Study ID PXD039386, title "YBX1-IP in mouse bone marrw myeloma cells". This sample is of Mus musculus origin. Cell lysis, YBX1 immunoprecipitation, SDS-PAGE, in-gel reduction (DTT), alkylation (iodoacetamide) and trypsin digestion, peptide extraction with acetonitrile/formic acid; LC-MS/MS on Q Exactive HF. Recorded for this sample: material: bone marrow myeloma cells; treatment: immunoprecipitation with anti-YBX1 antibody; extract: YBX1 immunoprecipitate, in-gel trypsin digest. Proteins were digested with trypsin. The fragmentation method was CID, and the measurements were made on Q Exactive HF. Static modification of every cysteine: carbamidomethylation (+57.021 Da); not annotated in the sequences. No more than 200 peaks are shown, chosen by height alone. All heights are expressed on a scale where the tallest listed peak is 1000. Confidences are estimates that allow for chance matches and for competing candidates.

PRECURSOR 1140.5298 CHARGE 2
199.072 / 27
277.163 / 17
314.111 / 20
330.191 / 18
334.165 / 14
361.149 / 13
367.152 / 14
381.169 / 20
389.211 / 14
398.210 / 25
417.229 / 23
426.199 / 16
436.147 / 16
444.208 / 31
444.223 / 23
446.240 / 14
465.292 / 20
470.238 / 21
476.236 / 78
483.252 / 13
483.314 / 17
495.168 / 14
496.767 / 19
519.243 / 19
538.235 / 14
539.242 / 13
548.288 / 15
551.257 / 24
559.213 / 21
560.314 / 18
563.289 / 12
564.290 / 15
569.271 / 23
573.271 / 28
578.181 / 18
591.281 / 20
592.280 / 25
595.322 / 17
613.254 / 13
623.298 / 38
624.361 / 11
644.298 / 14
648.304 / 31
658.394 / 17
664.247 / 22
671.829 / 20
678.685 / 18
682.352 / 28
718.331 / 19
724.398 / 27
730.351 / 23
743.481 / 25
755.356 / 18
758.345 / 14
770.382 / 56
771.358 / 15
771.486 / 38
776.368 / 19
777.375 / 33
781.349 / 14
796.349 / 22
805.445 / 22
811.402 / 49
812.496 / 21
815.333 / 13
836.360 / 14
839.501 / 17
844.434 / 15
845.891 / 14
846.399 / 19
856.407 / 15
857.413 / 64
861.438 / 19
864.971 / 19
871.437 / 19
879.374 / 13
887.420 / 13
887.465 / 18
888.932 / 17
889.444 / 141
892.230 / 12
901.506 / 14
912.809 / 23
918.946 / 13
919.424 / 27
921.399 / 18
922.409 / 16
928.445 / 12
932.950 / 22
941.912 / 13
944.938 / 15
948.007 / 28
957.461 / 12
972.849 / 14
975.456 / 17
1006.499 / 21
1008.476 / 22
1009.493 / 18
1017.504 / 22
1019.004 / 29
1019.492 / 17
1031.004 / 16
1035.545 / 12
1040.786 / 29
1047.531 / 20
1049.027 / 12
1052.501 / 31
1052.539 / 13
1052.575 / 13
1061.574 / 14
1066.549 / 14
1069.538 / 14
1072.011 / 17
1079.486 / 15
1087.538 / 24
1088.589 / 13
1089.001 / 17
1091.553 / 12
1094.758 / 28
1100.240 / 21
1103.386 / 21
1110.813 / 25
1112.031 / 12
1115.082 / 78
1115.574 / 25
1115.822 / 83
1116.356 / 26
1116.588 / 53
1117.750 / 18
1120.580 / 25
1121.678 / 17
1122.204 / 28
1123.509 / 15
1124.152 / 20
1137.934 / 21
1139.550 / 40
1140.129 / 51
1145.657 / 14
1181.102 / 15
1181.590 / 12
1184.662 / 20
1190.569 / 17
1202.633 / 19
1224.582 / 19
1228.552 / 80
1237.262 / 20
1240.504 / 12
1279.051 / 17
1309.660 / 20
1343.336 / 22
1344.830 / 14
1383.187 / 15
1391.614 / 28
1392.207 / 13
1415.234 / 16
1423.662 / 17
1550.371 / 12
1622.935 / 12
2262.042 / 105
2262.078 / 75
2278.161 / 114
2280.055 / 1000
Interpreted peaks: [(476.236, "y4"), (623.298, "y5"), (770.382, "y6"), (857.413, "y7"), (928.445, "y8"), (1228.552, "y11"), (1391.614, "y12"), (918.946, "y16++"), (975.456, "y17++"), (1019.004, "y18++"), (1112.031, "y20++"), (444.208, "b5"), (591.281, "b6"), (648.304, "b7"), (776.368, "b8"), (889.444, "b9"), (1052.501, "b10"), (1423.662, "b14"), (426.199, "b5-H2O"), (573.271, "b6-H2O"), (758.345, "b8-H2O"), (871.437, "b9-H2O"), (2280.055, "prec")]
Rank 1: GGESIFGQLYGDQASFFEAEK
How sure: very high, 99%
Elemental formula: C103H146N24O35
Precursor error: +3.0 ppm
Matched intensity: 37%
Protein: Peptidyl-prolyl cis-trans isomerase-like 4 (Ppil4, Q9CXG3)
Order not shown by the fragments: G2-E3, G11-Q13, E18-K21